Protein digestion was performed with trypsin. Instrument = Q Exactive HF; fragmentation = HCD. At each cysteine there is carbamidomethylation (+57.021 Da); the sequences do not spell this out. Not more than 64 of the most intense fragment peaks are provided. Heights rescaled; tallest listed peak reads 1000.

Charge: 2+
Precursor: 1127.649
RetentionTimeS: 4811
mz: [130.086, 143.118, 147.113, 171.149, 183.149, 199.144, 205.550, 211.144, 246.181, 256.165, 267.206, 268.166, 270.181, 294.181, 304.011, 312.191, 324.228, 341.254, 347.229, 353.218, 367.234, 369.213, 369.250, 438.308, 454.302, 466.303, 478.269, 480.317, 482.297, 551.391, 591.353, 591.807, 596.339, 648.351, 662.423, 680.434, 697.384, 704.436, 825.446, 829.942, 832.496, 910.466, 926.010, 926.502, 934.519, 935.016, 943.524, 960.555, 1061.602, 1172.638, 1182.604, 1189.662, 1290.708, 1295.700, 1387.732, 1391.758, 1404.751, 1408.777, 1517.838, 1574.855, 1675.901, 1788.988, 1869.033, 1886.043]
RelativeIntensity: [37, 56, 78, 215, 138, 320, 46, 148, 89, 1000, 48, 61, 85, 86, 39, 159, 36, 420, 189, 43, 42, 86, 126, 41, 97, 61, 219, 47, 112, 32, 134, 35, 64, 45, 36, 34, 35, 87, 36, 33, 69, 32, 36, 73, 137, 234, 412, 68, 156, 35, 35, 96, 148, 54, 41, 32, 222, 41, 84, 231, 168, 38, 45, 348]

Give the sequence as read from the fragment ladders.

Precursor m/z 1127.649 at 2+ works out to 2253.283 Da neutral mass.

For the y series, read from the C-terminus and start from water plus a proton (19.018):
y1 147.113: +128.095 = K
y2 246.181: +99.068 = V
y3 347.229: +101.048 = T
y4 478.269: +131.040 = M
y5 591.353: +113.084 = L/I
y6 704.436: +113.083 = L/I
y7 832.496: +128.060 = Q
y8 960.555: +128.059 = Q
y9 1061.602: +101.047 = T
y10 1189.662: +128.060 = Q
y11 1290.708: +101.046 = T
y12 1404.751: +114.043 = N
y13 1517.838: +113.087 = L/I
y14 1574.855: +57.017 = G
y15 1675.901: +101.046 = T
y16 1788.988: +113.087 = L/I
y17 1886.043: +97.055 = P
Going from the last y ion to the whole peptide (MH+): 368.25 = an unread stretch

b series from the N-terminal end, starting value H+ (1.007):
b2 199.144: +198.137 = possibly V + V
b3 256.165: +57.021 = G
b4 369.250: +113.085 = L/I
b5 466.303: +97.053 = P
b7 680.434: +214.131 = possibly L/I + T (order not shown)

Putting the steps together: [gap 198.137]GLPLTGLNTQTQQLLMTVK. This is not a full sequence. Each L may be isoleucine.

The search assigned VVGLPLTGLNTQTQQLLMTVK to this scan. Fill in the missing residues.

198.137: VV, 198.137 by calculation
Calculated mass 2253.277 Da; observed 2253.283 Da.

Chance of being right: 99%
Assignments:
ion	m/z
y1 +K	147.113
y2 +V	246.181
y3 +T	347.229
y4 +M	478.269
y5 +L	591.353
y6 +L	704.436
y7 +Q	832.496
y8 +Q	960.555
y9 +T	1061.602
y10 +Q	1189.662
y11 +T	1290.708
y12 +N	1404.751
y13 +L	1517.838
y14 +G	1574.855
y15 +T	1675.901
y16 +L	1788.988
y17 +P	1886.043
y17^2	943.524
b2 +VV	199.144
b3 +G	256.165
b4 +L	369.250
b5 +P	466.303
b7 +LT	680.434
y1-NH3	130.086
y10-NH3	1172.638
y12-NH3	1387.732
y15-NH3^2	829.942
y17-H2O^2	934.519
y17-NH3^2	935.016
b7-H2O	662.423
a2	171.149
a4	341.254
a5	438.308
int LP-CO	183.149
int LP	211.144
int GLP	268.166
int VGL	270.181
int PLT-H2O	294.181
int PLT	312.191
int LPL	324.228
int VGLP	367.234
int PLTG	369.213
int PLTGL	482.297
int PLTGLN	596.339